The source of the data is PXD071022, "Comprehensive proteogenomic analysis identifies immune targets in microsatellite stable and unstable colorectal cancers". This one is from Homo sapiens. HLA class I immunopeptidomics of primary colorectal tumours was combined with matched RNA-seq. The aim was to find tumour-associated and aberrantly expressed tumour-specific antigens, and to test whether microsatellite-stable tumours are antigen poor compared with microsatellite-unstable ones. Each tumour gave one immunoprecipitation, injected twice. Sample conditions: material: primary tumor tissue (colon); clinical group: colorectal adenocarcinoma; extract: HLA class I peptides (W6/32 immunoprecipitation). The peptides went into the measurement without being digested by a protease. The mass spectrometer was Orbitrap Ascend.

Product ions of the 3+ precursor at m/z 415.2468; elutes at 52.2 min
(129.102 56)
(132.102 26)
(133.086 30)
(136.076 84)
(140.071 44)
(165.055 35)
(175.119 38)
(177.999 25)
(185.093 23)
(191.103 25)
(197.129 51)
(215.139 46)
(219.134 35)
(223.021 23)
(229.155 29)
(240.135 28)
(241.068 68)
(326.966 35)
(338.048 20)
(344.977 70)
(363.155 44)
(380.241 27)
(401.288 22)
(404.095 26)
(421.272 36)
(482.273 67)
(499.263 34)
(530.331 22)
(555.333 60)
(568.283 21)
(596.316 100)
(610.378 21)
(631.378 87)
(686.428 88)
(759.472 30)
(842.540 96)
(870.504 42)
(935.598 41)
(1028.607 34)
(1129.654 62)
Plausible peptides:
1) EIIEKTEIIR, 99%
Mods: none | Matched intensity: 18% | From protein: Plectin (PLEC, Q15149) | Neutral mass: 1242.719 Da
Explained peaks:
(129.102 56) "unassigned"
(132.102 26) "unassigned"
(133.086 30) "unassigned"
(136.076 84) "unassigned"
(140.071 44) "unassigned"
(165.055 35) "unassigned"
(175.119 38) "y1"
(177.999 25) "unassigned"
(185.093 23) "unassigned"
(191.103 25) "unassigned"
(197.129 51) "unassigned"
(215.139 46) "a2"
(219.134 35) "unassigned"
(223.021 23) "unassigned"
(229.155 29) "unassigned"
(240.135 28) "unassigned"
(241.068 68) "unassigned"
(326.966 35) "unassigned"
(338.048 20) "unassigned"
(344.977 70) "unassigned"
(363.155 44) "unassigned"
(380.241 27) "y6^2+"
(401.288 22) "y3"
(404.095 26) "unassigned"
(421.272 36) "unassigned"
(482.273 67) "unassigned"
(499.263 34) "unassigned"
(530.331 22) "y4"
(555.333 60) "unassigned"
(568.283 21) "unassigned"
(596.316 100) "unassigned"
(610.378 21) "unassigned"
(631.378 87) "y5"
(686.428 88) "unassigned"
(759.472 30) "y6"
(842.540 96) "unassigned"
(870.504 42) "y7-18"
(935.598 41) "unassigned"
(1028.607 34) "unassigned"
(1129.654 62) "unassigned"